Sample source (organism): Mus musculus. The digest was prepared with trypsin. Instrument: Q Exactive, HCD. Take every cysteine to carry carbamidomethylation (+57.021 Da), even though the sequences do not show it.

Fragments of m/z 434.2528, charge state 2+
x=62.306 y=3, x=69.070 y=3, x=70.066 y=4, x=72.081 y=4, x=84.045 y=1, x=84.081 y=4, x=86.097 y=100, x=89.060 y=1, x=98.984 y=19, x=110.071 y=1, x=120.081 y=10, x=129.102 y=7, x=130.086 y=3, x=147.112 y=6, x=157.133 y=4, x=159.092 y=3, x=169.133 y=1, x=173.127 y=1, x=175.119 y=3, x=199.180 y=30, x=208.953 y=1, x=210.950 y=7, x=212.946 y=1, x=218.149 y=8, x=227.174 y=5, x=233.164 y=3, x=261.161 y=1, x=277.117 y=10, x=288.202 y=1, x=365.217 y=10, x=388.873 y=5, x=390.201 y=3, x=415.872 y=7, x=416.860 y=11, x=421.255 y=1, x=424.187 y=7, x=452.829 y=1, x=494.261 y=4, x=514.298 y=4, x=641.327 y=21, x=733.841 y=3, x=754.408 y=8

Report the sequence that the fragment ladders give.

Taking the precursor at m/z 434.2528 with its charge of 2+, we get a neutral mass of 866.491 Da.

y series, C-terminal residue first, counted from water plus a proton (19.018):
y1 147.112: +128.094 = K
y2 218.149: +71.037 = A
y3 365.217: +147.068 = F
y4 494.261: +129.044 = E
y5 641.327: +147.066 = F
y6 754.408: +113.081 = L/I
Between the last y ion and the whole peptide (MH+): 113.09 = L/I

ILFEFAK matches; calculated mass 866.490 Da. The ladders do not distinguish L from I.

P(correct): 0.99
Matched peaks:
- imm. L/I, 86.097
- a2, 199.180
- y5, 641.327
- imm. F, 120.081
- FE internal, 277.117
- y3, 365.217
- y2, 218.149
- y6, 754.408
- FEF internal, 424.187
- y1-H2O, 129.102
- y1, 147.112
- b2, 227.174
- imm. K-NH3, 84.081
- y4, 494.261
- LF-CO internal, 233.164
- LFE internal, 390.201
- y1-NH3, 130.086
- imm. E-H2O, 84.045
- LF internal, 261.161